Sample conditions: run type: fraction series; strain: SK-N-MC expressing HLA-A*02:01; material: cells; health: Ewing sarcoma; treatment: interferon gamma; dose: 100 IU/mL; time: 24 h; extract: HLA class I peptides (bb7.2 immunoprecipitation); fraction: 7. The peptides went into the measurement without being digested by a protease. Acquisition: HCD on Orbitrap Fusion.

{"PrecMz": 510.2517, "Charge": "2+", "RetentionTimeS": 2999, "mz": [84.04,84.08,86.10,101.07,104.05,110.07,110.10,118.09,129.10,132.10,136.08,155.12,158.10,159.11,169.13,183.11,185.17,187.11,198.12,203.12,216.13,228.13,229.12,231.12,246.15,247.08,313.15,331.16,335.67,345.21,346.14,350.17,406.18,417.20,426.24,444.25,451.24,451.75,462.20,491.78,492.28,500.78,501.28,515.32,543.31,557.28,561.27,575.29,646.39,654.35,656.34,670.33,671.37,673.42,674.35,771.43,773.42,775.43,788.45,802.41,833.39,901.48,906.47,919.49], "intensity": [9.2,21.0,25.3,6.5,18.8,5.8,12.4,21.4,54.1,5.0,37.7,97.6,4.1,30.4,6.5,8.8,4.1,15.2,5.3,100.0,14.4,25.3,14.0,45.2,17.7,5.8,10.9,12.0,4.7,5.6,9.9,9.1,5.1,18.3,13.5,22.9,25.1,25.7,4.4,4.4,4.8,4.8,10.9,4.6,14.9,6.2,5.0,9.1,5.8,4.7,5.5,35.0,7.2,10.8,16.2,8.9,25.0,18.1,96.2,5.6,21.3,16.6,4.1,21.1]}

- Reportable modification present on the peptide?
  No modification to report.

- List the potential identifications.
    SVYPNGHFV [firm, 98%]

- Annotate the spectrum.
  118.09 y1, 670.33 y6, 335.67 y6++, 833.39 y7, 417.20 y7++, 187.11 b2, 350.17 b3, 561.27 b5, 159.11 a2, 110.07 H immonium, 136.08 Y immonium
Further peaks fit a co-eluting peptide: VMDSKIVQV, charge 2, m/z 509.78; its peaks: 231.12 b2, 246.15 y2, 345.21 y3, 346.14 b3, 673.42 y6, 674.35 b6, 773.42 b7, 788.45 y7, 901.48 b8, 919.49 y8